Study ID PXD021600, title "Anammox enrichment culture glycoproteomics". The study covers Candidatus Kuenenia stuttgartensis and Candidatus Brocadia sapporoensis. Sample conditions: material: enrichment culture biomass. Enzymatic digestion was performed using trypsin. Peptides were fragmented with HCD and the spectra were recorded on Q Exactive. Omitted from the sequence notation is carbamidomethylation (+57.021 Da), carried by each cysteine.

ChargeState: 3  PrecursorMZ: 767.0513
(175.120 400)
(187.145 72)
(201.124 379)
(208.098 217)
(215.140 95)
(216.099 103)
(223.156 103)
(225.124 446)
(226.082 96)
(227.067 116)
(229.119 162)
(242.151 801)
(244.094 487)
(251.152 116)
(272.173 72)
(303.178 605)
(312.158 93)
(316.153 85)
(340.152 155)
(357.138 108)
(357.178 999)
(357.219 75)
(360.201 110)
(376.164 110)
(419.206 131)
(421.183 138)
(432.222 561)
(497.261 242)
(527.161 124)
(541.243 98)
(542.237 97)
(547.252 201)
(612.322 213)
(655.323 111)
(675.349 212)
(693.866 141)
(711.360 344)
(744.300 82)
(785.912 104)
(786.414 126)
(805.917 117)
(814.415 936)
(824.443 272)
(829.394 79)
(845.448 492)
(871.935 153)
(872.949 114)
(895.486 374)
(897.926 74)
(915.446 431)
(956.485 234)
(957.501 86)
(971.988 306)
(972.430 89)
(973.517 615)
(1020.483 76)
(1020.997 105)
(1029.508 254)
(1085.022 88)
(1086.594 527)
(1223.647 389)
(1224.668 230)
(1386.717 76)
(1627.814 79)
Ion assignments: 175.120: y1 +R; 303.178: y2 +Q; 432.222: y3 +E; 547.252: y4 +D; 675.349: y5 +K; 845.448: y7 +GL; 973.517: y8 +Q; 1086.594: y9 +I; 1223.647: y10 +H; 612.322: y10^2; 1386.717: y11 +Y; 693.866: y11^2; 785.912: y13^2 +PS; 1627.814: y14 +G; 814.415: y14^2; 871.935: y15^2 +D; 915.446: y16^2 +S; 971.988: y17^2 +I; 1029.508: y18^2 +D; 242.151: b2 +LQ; 357.178: b3 +D; 208.098: y3-NH3^2; 956.485: y8-NH3; 1020.483: y18-H2O^2; 1020.997: y18-NH3^2; 1085.022: y19-NH3^2; 225.124: b2-NH3; 340.152: b3-NH3; 201.124: int IS; 216.099: int QD-CO; 223.156: int HI-CO; 229.119: int DI; 244.094: int QD; 251.152: int HI; 316.153: int DIS; 786.414: y13^2 iso1
Call: LQDISDGPSYHIQGLKDEQR (confidence 99%)
Modifications: none | Monoisotopic mass: 2298.1240 Da | Mass error: +3.5 ppm | Explained intensity: 75% | Cleavages seen: 16 of 19 | Source protein: Nitrite oxidoreductase subunit A (narG, Q1PZD8) | Location: 406-425 | Taxon: Kuenenia stuttgartiensis | Order not fixed by the main ion series: L1-Q2, P8-S9, G14-L15